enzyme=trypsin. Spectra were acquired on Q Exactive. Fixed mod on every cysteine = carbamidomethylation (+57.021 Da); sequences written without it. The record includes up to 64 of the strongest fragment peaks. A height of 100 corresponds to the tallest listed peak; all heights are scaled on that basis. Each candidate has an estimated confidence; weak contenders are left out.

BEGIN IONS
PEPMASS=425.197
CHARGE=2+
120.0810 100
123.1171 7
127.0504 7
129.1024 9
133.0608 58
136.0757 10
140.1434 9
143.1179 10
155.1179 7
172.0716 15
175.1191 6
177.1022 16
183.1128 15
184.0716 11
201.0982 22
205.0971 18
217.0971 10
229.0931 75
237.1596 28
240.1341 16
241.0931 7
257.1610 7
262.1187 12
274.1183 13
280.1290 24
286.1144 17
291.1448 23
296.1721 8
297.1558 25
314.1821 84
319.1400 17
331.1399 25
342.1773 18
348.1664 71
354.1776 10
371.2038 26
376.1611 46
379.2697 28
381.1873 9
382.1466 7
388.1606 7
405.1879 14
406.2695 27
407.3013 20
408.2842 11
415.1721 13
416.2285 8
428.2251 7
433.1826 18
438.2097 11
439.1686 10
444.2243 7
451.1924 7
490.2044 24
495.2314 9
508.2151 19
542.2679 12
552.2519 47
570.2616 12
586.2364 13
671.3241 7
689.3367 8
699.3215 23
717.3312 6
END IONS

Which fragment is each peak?
* 133.0608 = y2 +GG
* 280.1290 = y3 +F
* 451.1924 = y6 +GGG
* 172.0716 = b3 +GGG
* 229.0931 = b4 +G
* 286.1144 = b5 +G
* 570.2616 = b9
* 717.3312 = b10 +F
* 262.1187 = y3-H2O
* 319.1400 = y4-H2O
* 381.1873 = b6-H2O
* 438.2097 = b7-H2O
* 495.2314 = b8-H2O
* 552.2519 = b9-H2O
* 699.3215 = b10-H2O
* 201.0982 = a4
* 542.2679 = a9
* 689.3367 = a10
* 120.0810 = immonium F

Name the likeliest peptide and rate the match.
GGGGGIGGGFGG
Certainty: very strong, 99%